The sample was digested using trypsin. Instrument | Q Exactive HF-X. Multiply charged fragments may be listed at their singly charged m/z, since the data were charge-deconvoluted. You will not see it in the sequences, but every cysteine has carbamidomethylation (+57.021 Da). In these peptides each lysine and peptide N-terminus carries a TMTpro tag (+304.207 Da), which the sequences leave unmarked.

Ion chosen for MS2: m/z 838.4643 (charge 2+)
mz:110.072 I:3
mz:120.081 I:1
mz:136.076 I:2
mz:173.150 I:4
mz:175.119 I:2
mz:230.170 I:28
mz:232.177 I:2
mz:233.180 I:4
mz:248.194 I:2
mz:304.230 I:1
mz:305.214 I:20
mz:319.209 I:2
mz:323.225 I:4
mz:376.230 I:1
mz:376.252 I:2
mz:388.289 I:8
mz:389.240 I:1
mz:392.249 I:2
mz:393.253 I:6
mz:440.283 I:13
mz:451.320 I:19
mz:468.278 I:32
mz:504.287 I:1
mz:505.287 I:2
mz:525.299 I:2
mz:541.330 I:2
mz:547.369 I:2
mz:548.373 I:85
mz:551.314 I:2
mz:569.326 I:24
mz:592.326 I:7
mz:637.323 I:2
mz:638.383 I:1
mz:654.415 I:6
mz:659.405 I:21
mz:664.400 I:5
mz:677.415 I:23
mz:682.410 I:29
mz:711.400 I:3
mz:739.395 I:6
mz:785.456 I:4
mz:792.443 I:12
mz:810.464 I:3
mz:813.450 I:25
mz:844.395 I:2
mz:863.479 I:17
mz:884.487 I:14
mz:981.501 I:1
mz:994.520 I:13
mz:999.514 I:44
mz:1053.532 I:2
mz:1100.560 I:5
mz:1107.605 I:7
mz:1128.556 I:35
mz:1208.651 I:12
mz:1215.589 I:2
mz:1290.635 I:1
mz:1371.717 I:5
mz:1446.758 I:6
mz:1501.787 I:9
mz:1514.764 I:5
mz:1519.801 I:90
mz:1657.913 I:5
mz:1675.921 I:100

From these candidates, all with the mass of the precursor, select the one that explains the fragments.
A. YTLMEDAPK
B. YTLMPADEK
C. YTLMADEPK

C (YTLMADEPK). For the b and y ions, the match counts are 11 for A, 9 for B and 15 for C.

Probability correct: 0.99
Labelled peaks:
* 451.32 = y1
* 548.37 = y2
* 677.42 = y3
* 792.44 = y4
* 863.48 = y5
* 994.52 = y6
* 1107.61 = y7
* 1208.65 = y8
* 468.28 = b1
* 569.33 = b2
* 682.41 = b3
* 813.45 = b4
* 884.49 = b5
* 999.51 = b6
* 1128.56 = b7
* 659.41 = y3-H2O
* 551.31 = b2-H2O
* 664.40 = b3-H2O
* 981.50 = b6-H2O
* 440.28 = a1
* 541.33 = a2
* 654.42 = a3
* 785.46 = a4
* 1100.56 = a7
* 1675.92 = p
* 136.08 = Y immonium
* 305.21 = whole tag